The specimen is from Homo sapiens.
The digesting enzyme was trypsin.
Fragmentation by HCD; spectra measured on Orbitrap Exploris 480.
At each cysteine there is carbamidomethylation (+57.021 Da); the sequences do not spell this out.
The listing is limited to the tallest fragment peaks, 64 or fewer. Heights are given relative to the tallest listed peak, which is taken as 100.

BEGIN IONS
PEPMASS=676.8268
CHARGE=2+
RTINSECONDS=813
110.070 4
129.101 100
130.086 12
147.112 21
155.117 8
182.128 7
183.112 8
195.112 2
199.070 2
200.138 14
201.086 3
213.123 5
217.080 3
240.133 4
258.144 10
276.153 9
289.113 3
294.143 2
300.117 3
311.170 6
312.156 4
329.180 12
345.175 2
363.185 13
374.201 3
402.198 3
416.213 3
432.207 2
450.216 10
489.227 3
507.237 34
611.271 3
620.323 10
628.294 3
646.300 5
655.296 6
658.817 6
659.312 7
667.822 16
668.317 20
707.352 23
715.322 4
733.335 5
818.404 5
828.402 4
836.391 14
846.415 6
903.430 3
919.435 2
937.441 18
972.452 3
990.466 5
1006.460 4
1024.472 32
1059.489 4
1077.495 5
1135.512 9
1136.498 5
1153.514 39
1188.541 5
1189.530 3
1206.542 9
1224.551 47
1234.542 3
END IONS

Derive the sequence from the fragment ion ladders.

From precursor m/z 676.8268 and charge 2+, the neutral mass comes to 1351.639 Da.

y ladder as read from the C-terminus, with water plus a proton (19.018) as the base:
y1 147.112: +128.094 = K
y2 276.153: +129.041 = E
y3 363.185: +87.032 = S
y4 450.216: +87.031 = S
y5 507.237: +57.021 = G
y6 620.323: +113.086 = L/I
y7 707.352: +87.029 = S
y8 836.391: +129.039 = E
y9 937.441: +101.050 = T
y10 1024.472: +87.031 = S
y11 1153.514: +129.042 = E
y12 1224.551: +71.037 = A
MH+ exceeds the last y ion by 128.10, corresponding to K

b series, N-terminal end first, starting from the mass of a proton (1.007):
b2 200.138: +199.131 = tentatively A + K, order unknown
b3 329.180: +129.042 = E
b4 416.213: +87.033 = S
b6 646.300: +230.087 = tentatively E + T, order unknown
b7 733.335: +87.035 = S
b8 846.415: +113.080 = L/I
b9 903.430: +57.015 = G
b10 990.466: +87.036 = S
b11 1077.495: +87.029 = S
b12 1206.542: +129.047 = E
Delta (MH+ - H2O - last b): 128.09 = K

This spectrum was matched to KAESTESIGSSEK, which has a computed mass of 1351.647 Da. The ladders do not distinguish L from I.

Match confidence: 0.99
Peak labels: 129.101 y1-H2O, 1224.551 y12, 1153.514 y11, 507.237 y5, 1024.472 y10, 707.352 y7, 147.112 y1, 668.317 precursor-NH3^2+, 937.441 y9, 667.822 precursor-H2O^2+, 200.138 b2, 836.391 y8, 363.185 y3, 329.180 b3, 130.086 y1-NH3, 620.323 y6, 450.216 y4, 258.144 y2-H2O, 1135.512 y11-H2O, 1206.542 b12, 276.153 y2, 183.112 b2-NH3, 182.128 b2-H2O, 311.170 b3-H2O, 846.415 b8, 646.300 b6, 990.466 b10, 1077.495 b11, 733.335 b7, 1136.498 y11-NH3, 828.402 b8-H2O, 312.156 b3-NH3, 1059.489 b11-H2O, 1006.460 y10-H2O, 715.322 b7-H2O, 416.213 b4, 489.227 y5-H2O, 903.430 b9, 972.452 b10-H2O, 201.086 int AE, 217.080 int ES, 628.294 b6-H2O, 199.070 int ES-H2O, 432.207 y4-H2O, 345.175 y3-H2O, 919.435 y9-H2O